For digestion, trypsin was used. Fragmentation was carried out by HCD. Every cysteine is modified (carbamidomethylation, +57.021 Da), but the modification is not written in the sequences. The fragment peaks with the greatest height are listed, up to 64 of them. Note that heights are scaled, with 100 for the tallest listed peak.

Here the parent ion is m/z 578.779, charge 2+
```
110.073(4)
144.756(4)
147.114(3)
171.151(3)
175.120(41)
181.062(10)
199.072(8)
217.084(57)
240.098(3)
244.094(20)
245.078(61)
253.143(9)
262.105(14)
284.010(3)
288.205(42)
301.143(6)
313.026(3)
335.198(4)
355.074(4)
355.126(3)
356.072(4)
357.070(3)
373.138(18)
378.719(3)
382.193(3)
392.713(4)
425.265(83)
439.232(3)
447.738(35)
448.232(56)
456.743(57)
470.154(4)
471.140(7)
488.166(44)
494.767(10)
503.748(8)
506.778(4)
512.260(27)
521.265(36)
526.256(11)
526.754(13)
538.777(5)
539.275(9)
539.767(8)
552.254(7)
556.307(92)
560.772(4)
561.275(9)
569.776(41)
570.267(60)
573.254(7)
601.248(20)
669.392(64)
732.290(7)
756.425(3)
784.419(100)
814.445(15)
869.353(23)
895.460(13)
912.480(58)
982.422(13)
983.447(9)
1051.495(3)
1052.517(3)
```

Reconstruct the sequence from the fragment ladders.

The precursor m/z of 578.779 at charge 2+ translates to a neutral mass of 1155.543 Da.

y ladder, read from the C-terminal end, beginning with water plus a proton (19.018):
y1 175.120: +156.102 = R
y2 288.205: +113.085 = L/I
y3 425.265: +137.060 = H
y4 556.307: +131.042 = M
y5 669.392: +113.085 = L/I
y6 784.419: +115.027 = D
y7 912.480: +128.061 = Q
MH+ exceeds the last y ion by 244.07, corresponding to a gap that could be D + E, or M(+15.99) + P

b series, N-terminal end first, starting from the mass of a proton (1.007):
b2 245.078: +244.071 = a gap that could be D + E, or M(+15.99) + P
b3 373.138: +128.060 = Q
b4 488.166: +115.028 = D
b5 601.248: +113.082 = L/I
b6 732.290: +131.042 = M
b7 869.353: +137.063 = H
Taking water and the last b ion from MH+ leaves 269.19 = a gap that could be L/I + R

That gives (244.071 Da)QDLMHLR; these steps do not settle the rest. L is written for L/I.

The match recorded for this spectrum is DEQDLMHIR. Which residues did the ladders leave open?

The gap of 244.071 is DE, calculated 244.070.
Calculated mass 1155.534 Da; observed 1155.543 Da.

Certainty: 0.99
Fragment ions:
m/z 110.073: immonium H
m/z 175.120: y1
m/z 217.084: a2
m/z 244.094: internal QD
m/z 245.078: b2
m/z 288.205: y2
m/z 335.198: y5(2+)
m/z 355.126: b3-H2O
m/z 373.138: b3
m/z 382.193: internal LMH
m/z 392.713: y6(2+)
m/z 425.265: y3
m/z 447.738: y7-H2O(2+)
m/z 448.232: y7-NH3(2+)
m/z 456.743: y7(2+)
m/z 470.154: b4-H2O
m/z 471.140: b4-NH3
m/z 488.166: b4
m/z 512.260: y8-H2O(2+)
m/z 521.265: y8(2+)
m/z 539.275: y4-NH3
m/z 556.307: y4
m/z 569.776: precursor-H2O(2+)
m/z 570.267: precursor-NH3(2+)
m/z 573.254: a5
m/z 601.248: b5
m/z 669.392: y5
m/z 732.290: b6
m/z 784.419: y6
m/z 869.353: b7
m/z 895.460: y7-NH3
m/z 912.480: y7